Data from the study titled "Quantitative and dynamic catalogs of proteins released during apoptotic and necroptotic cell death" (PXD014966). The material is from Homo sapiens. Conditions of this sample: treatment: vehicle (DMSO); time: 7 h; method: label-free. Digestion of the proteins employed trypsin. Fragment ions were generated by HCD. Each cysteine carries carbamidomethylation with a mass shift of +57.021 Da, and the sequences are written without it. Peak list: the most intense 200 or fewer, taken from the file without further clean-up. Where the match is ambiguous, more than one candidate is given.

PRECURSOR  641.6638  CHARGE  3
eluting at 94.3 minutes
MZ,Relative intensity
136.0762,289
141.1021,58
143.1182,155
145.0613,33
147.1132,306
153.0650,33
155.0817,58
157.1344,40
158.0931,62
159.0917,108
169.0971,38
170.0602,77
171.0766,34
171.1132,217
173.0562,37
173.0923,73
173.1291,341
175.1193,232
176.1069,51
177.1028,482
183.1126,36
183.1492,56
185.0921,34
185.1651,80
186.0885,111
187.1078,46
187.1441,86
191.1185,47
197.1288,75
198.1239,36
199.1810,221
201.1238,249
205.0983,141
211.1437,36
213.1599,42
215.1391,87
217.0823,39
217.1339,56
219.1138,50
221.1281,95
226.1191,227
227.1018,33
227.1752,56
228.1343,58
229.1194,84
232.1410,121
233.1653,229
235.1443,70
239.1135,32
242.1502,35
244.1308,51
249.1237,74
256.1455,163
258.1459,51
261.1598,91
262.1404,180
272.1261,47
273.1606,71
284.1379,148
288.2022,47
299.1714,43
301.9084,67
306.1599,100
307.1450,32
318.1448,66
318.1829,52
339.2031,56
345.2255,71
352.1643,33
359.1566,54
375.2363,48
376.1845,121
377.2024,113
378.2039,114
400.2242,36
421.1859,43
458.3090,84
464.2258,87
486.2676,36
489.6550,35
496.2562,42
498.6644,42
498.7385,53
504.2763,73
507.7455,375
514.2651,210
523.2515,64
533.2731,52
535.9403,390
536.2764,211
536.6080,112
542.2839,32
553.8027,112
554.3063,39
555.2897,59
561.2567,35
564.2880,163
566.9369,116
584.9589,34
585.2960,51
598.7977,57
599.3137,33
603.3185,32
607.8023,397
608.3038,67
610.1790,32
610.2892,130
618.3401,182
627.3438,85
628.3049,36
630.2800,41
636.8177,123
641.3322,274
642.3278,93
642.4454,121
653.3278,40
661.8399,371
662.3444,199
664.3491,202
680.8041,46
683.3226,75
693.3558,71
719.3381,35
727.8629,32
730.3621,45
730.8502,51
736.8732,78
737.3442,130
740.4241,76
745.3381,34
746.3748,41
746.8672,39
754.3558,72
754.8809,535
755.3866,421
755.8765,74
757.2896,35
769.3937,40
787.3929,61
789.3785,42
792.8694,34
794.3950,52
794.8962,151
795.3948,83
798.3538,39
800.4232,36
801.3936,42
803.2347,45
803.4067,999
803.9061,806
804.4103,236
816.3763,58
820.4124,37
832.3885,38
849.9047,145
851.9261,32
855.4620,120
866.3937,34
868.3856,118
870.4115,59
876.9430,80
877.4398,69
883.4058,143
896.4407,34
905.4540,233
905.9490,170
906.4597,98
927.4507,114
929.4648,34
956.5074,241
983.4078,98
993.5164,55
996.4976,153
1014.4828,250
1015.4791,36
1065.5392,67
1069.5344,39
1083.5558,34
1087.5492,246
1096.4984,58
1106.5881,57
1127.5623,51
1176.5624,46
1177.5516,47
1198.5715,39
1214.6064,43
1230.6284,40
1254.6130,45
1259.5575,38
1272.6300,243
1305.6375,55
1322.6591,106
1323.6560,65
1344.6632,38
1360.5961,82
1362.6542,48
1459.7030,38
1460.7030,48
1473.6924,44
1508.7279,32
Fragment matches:
143.1182 → a2
147.1132 → y1
159.0917 → immonium W
171.1132 → b2
244.1308 → y2-H2O
262.1404 → y2
318.1829 → b3
359.1566 → y3-NH3
376.1845 → y3
486.2676 → internal SEIR
523.2515 → y4
535.9403 → y13+++
536.2764 → y13+++ isotope
536.6080 → y13+++ 2nd isotope
553.8027 → y9++
554.3063 → y9++ isotope
584.9589 → y14+++
585.2960 → y14+++ isotope
610.2892 → y5
653.3278 → y11-NH3++
661.8399 → y11++
662.3444 → y11++ isotope
746.3748 → y12-NH3++
754.8809 → y12++
755.3866 → y12++ isotope
794.3950 → y13-H2O++
794.8962 → y13-NH3++
795.3948 → y13-NH3++ isotope
803.4067 → y13++
803.9061 → y13++ isotope
804.4103 → y13++ 2nd isotope
876.9430 → y14++
877.4398 → y14++ isotope
896.4407 → y15-H2O++
905.4540 → y15++
905.9490 → y15++ isotope
993.5164 → y8
1106.5881 → y9
1305.6375 → y11-NH3
1322.6591 → y11
1323.6560 → y11 isotope
Candidates:
#1 IGFPWSEIRNISFNDK: confident, 99%
Intensity explained: 35%
Bonds covered: 12 of 15
Residues the ladder does not order: S6-E7, R9-I11